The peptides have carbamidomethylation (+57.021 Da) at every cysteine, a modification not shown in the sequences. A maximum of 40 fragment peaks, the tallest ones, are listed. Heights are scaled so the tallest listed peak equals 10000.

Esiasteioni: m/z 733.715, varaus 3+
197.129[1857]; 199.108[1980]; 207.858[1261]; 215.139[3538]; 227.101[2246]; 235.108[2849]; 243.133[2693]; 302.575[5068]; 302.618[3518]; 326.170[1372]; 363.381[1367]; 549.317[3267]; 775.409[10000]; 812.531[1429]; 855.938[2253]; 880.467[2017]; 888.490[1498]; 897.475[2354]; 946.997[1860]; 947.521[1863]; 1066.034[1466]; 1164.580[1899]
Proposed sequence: ELVM(ox)GALRDYFLPEFLNR
How sure: very likely
Modifications: oxidation on M4
Monoisotopic mass: 2198.1194 Da
Share of listed intensity explained: 54%
Bond coverage: 6 of 17
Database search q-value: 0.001
Observed mass: 2198.123 Da
Stretches of unproven order: E1-L2, V3-M4, G5-Y10, P13-E14, F15-R18
Fragment matches:
197.129[1857] [unassigned]; 199.108[1980] [PE-CO internal]; 207.858[1261] [unassigned]; 215.139[3538] [a2]; 227.101[2246] [PE internal]; 235.108[2849] [unassigned]; 243.133[2693] [b2]; 302.575[5068] [unassigned]; 302.618[3518] [unassigned]; 326.170[1372] [unassigned]; 363.381[1367] [unassigned]; 549.317[3267] [y4]; 775.409[10000] [y6]; 812.531[1429] [unassigned]; 855.938[2253] [y14^2+]; 880.467[2017] [unassigned]; 888.490[1498] [y7]; 897.475[2354] [unassigned]; 946.997[1860] [b16-H2O^2+]; 947.521[1863] [unassigned]; 1066.034[1466] [unassigned]; 1164.580[1899] [b10]

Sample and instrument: This one is from Aspergillus brasiliensis CBS 101740. Recorded for this sample: strain: CBS 101740; material: conidia; treatment: untreated control; dose: 0 J/cm2. Protein cleavage by trypsin. Acquisition instrument: Q Exactive HF.